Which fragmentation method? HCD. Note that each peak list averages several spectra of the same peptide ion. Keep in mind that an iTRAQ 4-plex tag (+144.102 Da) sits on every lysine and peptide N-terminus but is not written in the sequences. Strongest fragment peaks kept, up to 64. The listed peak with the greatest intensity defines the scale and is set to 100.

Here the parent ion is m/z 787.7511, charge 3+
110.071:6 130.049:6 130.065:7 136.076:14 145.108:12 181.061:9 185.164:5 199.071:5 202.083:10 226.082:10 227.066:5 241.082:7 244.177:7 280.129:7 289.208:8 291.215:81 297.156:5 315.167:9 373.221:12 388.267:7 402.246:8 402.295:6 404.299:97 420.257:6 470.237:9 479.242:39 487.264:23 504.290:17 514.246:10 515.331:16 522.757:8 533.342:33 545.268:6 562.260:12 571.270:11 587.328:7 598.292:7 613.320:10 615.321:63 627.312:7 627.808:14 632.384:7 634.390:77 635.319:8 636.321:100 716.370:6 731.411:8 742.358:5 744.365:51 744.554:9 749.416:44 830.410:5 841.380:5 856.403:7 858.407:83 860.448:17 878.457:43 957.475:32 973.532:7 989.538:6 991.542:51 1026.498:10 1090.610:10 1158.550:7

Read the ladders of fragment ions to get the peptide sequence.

The 3+ precursor at m/z 787.7511 corresponds to a neutral mass of 2360.231 Da.

The y-ion series, read from the C-terminus, with a start of 19.018 (water plus a proton):
y1 291.215: +272.197 = K(+144.10)
y2 404.299: +113.084 = L/I
y3 533.342: +129.043 = E
y4 634.390: +101.048 = T
y5 749.416: +115.026 = D
y6 878.457: +129.041 = E
y7 991.542: +113.085 = L/I
y8 1090.610: +99.068 = V
From the last y ion to the whole peptide (MH+): 1270.63 = an unread stretch

Reading from the N-terminal end, the b series starts at a proton (1.007):
b1 244.177: +243.170 = V with the terminal +144.10
b2 373.221: +129.044 = E
b3 487.264: +114.043 = N
b4 615.321: +128.057 = Q
b5 744.365: +129.044 = E
b6 858.407: +114.042 = N
b7 957.475: +99.068 = V
b9 1158.550: +201.075 = a mass that would fit N + S

Joining the ladders at b 1158.550 and y 1090.610: 113.09 = L/I

That gives VENQENV[201.075 Da]LVLEDTELK; these steps do not settle the rest. I and L are not distinguished.

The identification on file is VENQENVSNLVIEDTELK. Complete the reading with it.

201.075: SN, 201.075 by calculation
Calculated mass 2360.231 Da; observed 2360.231 Da.

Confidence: firm
Annotated peaks:
145.108: cleaved tag
202.083: internal SN
244.177: b1
291.215: y1
297.156: internal SNL-18
315.167: internal SNL
373.221: b2
404.299: y2
470.237: b3-17
487.264: b3
515.331: y3-18
533.342: y3
587.328: a4
598.292: b4-17
615.321: b4
634.390: y4
716.370: a5
731.411: y5-18
744.365: b5
749.416: y5
830.410: a6
841.380: b6-17
858.407: b6
860.448: y6-18
878.457: y6
957.475: b7
973.532: y7-18
991.542: y7
1026.498: b8-18
1090.610: y8
1158.550: b9